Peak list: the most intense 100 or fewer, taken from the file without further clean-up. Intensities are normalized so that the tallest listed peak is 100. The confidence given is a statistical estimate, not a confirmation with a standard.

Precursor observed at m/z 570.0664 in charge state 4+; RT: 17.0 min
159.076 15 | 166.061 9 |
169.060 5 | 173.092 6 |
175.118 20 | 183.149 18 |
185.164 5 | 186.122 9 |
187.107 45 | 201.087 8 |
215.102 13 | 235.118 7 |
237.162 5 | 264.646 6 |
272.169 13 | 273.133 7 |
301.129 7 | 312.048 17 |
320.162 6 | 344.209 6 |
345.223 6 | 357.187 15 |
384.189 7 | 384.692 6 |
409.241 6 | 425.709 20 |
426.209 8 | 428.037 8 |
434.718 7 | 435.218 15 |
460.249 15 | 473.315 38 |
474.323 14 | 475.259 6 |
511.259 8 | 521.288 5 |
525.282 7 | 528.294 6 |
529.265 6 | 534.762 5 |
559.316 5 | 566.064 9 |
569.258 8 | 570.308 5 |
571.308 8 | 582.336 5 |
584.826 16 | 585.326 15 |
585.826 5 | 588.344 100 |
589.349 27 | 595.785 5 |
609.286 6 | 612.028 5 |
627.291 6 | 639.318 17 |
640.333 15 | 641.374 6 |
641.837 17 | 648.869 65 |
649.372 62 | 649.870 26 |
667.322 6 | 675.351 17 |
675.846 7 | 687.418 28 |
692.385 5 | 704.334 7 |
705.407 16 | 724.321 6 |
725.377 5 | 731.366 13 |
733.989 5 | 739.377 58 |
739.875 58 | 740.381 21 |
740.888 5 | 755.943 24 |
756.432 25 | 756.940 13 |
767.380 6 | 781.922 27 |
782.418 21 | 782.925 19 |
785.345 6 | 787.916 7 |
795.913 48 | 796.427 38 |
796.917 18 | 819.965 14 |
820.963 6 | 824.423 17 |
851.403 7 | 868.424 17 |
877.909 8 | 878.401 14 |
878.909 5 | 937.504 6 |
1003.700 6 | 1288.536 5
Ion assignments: 473.32 is y4, 237.16 is y4++, 588.34 is y5, 687.42 is y6, 344.21 is y6++, 648.87 is y11++, 705.41 is y12++, 755.94 is y13++, 819.97 is y14++, 201.09 is b2, 357.19 is b3, 511.26 is b5, 639.32 is b6, 320.16 is b6++, 767.38 is b7, 384.19 is b7++, 868.42 is b8, 434.72 is b8++, 675.35 is b12++, 739.38 is b13++, 795.91 is b14++, 851.40 is b8-NH3, 425.71 is b8-H2O++, 173.09 is a2, 187.11 is VD-CO internal, 215.10 is VD internal, 384.69 is b7++ iso1, 426.21 is b8-H2O++ iso1, 474.32 is y4 iso1, 589.35 is y5 iso1, 649.37 is y11++ iso1, 649.87 is y11++ iso2, 675.85 is b12++ iso1, 739.88 is b13++ iso1, 740.38 is b13++ iso2, 740.89 is b13++ iso3
Interpretation: AERPGQQTIPRDQLVDAVRK
Assignment confidence: firm
Runners-up: none in contention
Modified residues: none; Theoretical neutral mass: 2276.2349 Da; Explained intensity: 56%; Backbone bonds with an ion: 12 of 19; Protein: Histidine--tRNA ligase (hisS, Q9A2P3); Precursor neutral mass: 2276.236 Da

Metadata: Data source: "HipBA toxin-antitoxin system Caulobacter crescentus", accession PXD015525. Organism: Caulobacter vibrioides NA1000. Experimental condition: strain: NA1000; material: cells; genotype: wild type; time: exponential phase; medium: PYE; extract: SCX fraction, IMAC phosphopeptide enrichment. The digestion used trypsin. The measurements used Q Exactive as the mass spectrometer and HCD for fragmentation.